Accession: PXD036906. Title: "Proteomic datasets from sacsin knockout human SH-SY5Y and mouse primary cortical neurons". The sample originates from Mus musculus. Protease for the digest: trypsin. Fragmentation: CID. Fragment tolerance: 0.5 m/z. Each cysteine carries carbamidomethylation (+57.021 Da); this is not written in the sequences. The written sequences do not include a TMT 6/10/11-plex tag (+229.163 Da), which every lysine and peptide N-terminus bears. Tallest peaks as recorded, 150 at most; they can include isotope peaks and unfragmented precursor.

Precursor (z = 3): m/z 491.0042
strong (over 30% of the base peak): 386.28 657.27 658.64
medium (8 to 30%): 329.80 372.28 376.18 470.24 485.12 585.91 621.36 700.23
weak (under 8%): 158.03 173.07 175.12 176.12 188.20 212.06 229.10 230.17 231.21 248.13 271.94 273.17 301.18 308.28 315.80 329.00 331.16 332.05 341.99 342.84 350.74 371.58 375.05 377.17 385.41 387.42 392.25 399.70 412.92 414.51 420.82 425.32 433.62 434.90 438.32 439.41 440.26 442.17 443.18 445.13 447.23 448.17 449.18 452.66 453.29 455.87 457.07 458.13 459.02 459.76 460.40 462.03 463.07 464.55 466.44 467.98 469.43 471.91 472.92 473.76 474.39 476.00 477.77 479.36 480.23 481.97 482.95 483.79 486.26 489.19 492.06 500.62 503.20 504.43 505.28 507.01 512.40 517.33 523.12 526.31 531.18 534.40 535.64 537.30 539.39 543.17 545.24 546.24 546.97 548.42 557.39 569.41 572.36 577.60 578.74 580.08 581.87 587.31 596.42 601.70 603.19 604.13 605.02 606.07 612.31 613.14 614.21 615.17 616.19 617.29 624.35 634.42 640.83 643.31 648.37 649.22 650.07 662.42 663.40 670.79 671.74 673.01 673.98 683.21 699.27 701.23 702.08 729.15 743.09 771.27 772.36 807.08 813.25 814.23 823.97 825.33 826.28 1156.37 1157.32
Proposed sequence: AKLPNLK
Confidence: 0.95
PTMs: only the fixed ones | Monoisotopic mass: 1469.9902 Da | Precursor mass error: +0.4 ppm | Matched intensity: 41% | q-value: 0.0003 | Neutral mass: 1469.991 Da | Order not fixed by the main ion series: N5-L6
Interpreted peaks: 658.64 is b2; 386.28 is b3^2; 485.12 is precursor-H2O^3; 700.23 is y4; 329.80 is b2^2; 585.91 is y6^2; 376.18 is y1; 350.74 is y4^2; 548.42 is b6^2; 701.23 is y4 iso1; 434.90 is b4^2; 603.19 is y3; 377.17 is y1 iso1